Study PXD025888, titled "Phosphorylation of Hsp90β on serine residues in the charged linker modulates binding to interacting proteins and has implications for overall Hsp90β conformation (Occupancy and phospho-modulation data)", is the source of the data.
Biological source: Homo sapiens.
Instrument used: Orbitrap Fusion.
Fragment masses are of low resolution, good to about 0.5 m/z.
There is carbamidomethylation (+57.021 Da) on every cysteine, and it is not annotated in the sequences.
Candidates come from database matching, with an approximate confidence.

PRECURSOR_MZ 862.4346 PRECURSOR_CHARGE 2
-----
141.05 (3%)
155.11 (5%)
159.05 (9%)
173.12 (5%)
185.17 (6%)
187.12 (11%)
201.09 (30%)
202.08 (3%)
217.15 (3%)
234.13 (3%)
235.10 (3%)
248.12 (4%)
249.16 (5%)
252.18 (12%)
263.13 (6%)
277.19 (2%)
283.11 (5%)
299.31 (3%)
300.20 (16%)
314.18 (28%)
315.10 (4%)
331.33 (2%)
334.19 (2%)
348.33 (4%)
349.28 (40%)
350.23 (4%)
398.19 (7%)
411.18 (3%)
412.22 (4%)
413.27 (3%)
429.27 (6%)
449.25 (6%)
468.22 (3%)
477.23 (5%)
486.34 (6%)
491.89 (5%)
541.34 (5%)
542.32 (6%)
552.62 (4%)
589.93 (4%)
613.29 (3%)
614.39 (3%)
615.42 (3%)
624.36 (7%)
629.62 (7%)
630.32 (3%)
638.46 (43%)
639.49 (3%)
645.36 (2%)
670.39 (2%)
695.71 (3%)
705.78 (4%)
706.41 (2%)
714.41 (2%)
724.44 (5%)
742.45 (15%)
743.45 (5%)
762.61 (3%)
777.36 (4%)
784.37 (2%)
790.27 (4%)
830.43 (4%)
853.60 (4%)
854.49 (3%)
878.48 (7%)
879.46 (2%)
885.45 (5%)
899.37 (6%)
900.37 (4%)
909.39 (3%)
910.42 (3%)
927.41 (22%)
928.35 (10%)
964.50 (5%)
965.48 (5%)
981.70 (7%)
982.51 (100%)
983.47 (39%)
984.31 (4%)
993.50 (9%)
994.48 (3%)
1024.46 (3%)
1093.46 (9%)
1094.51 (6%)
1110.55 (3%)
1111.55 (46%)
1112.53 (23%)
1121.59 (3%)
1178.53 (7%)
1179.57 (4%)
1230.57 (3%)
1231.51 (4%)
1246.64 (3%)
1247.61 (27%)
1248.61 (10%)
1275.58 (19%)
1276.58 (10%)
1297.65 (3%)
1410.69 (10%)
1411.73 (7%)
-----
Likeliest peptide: AELYK(+8.01)EPTNEELNR(+10.01)
Estimated confidence: confident, 99%
Calculated mass: 1722.8543 Da
Explained intensity: 49%
Backbone bonds with an ion: 12 of 13
From protein: Nucleolar protein 6 (NOL6, Q9H6R4)
Position in protein: 58-71
Taxon: Homo sapiens
Observed mass: 1722.855 Da
Residues the ladder does not order: A1-E2
Explained peaks:
173.12  a2
185.17  y1
201.09  b2
299.31  y2
314.18  b3
412.22  y3
449.25  a4
477.23  b4
541.34  y4
613.29  b5
624.36  y10²⁺
670.39  y5
714.41  a6
724.44  b6-H2O
742.45  b6
743.45  b6 13C
784.37  y6
885.45  y7
964.50  y8-H2O
982.51  y8
983.47  y8 13C
1093.46  y9-H2O
1111.55  y9
1112.53  y9 13C
1230.57  y10-NH3
1247.61  y10
1248.61  y10 13C
1410.69  y11
1411.73  y11 13C